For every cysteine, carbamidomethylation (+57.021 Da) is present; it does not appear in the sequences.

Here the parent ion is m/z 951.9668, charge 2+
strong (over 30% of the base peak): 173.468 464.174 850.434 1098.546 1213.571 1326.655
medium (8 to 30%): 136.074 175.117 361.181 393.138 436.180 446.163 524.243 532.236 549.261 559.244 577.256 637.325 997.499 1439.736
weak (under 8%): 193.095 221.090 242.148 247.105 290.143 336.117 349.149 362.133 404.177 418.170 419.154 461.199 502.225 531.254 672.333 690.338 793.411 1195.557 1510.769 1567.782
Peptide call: DGYGALIDTFGGVLYADR - secure
PTMs: none | Chemical formula: C86H127N21O28 | Backbone bonds with an ion: 14 of 17 | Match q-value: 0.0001 | Measured neutral mass: 1901.919 Da
Labelled peaks: 1213.571: y11, 1326.655: y12, 1098.546: y10, 850.434: y8, 464.174: b5, 997.499: y9, 1439.736: y13, 577.256: b6, 136.074: immonium Y, 175.117: y1, 549.261: a6, 524.243: y4, 436.180: a5, 393.138: b4, 637.325: y5, 361.181: y3, 559.244: b6-H2O, 446.163: b5-H2O, 793.411: y7, 1195.557: y11-H2O, 242.148: internal GAL, 336.117: b3, 1567.782: y15, 690.338: b7, 672.333: b7-H2O, 1510.769: y14, 349.149: internal GYGA, 221.090: internal GY, 290.143: y2, 193.095: internal GY-CO

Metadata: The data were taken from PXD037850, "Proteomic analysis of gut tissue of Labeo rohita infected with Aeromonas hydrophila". organism=Labeo rohita. The sample: material: intestine tissue; treatment: vehicle (PBS injection); time: 48 hours post infection. The digesting enzyme was trypsin. Run on Orbitrap Fusion, fragmented with HCD.